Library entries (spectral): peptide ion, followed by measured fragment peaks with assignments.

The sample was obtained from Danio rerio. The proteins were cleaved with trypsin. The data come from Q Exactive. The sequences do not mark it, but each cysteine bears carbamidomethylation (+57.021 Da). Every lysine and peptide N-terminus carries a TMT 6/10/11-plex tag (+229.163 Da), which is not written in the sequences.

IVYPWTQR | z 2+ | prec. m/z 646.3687
112.088	6	imm. R-NH3
116.071	6	?
119.082	4	?
136.076	15	imm. Y
158.093	7	y1-NH3+
159.092	6	imm. W
173.150	4	?
175.119	36	y1+
175.157	4	?
186.153	7	?
188.139	4	?
188.160	6	?
226.119	3	?
229.167	4	?
230.114	9	TQ internal
230.170	100	whole tag
233.128	3	YP-CO internal
238.119	3	?
256.144	11	PW-CO internal
261.123	4	YP internal
263.139	3	VY internal
268.141	5	?
269.124	7	?
284.139	18	PW internal
286.151	10	y2-NH3+
303.177	11	y2+
315.260	36	a1+
342.271	5	?
343.255	51	b1+
367.177	5	PWT-H2O internal
370.174	2	?
385.188	8	PWT internal
387.199	11	y3-NH3+
402.219	6	?
404.226	9	y3+
414.328	12	a2+
433.296	9	?
442.323	60	b2+
513.246	6	PWTQ internal
568.294	3	?
573.278	3	y4-NH3+
577.392	12	a3+
605.387	67	b3+
627.324	5	?
652.320	4	?
653.307	4	?
659.304	4	?
670.331	18	y5-NH3+
687.358	28	y5+
730.341	7	?
833.392	8	y6-NH3+
843.422	4	?
850.422	18	y6+
860.521	9	a5+
888.516	5	b5+
949.490	27	y7+
971.552	4	b6-H2O+
1062.575	11	?
1092.591	5	?
1117.598	4	?
1118.588	4	?
1119.590	6	?
1134.614	35	?
1136.620	55	?
Chance of being right: 0.99

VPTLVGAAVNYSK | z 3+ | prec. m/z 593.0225
120.081	11	?
136.076	21	imm. Y
141.106	5	?
149.045	7	?
167.055	8	?
175.120	7	?
221.085	23	?
230.170	44	whole tag
239.095	36	?
248.182	21	?
268.978	6	?
285.010	100	?
299.061	40	?
303.021	20	?
329.239	28	b1+
355.070	74	?
376.276	24	y1+
418.995	20	?
463.308	30	y2+
509.328	6	b3-H2O+
527.340	10	b3+
626.370	7	y3+
640.424	64	b4+
723.387	7	y4-NH3+
740.418	9	y4+
796.515	20	b6+
867.551	11	b7+
Chance of being right: 0.99

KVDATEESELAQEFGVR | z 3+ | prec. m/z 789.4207
118.055	12	?
175.119	18	y1+
230.171	62	whole tag
280.221	13	?
401.266	100	b3++
478.277	47	y4+
487.308	22	b5++
551.830	50	b6++
646.408	17	?
715.884	15	?
724.389	51	b9++
735.383	21	y6+
743.726	14	?
807.420	21	?
1135.580	40	y10+
1566.737	23	?
Chance of being right: 0.99

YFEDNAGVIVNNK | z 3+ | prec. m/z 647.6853
230.171	91	whole tag
376.275	12	y1+
393.234	13	b1+
490.317	34	y2+
540.305	36	b2+
557.223	13	?
574.303	16	?
604.362	87	y3+
669.348	18	b3+
703.435	32	y4+
784.374	69	b4+
898.417	63	b5+
969.452	14	b6+
1026.474	100	b7+
Chance of being right: 0.99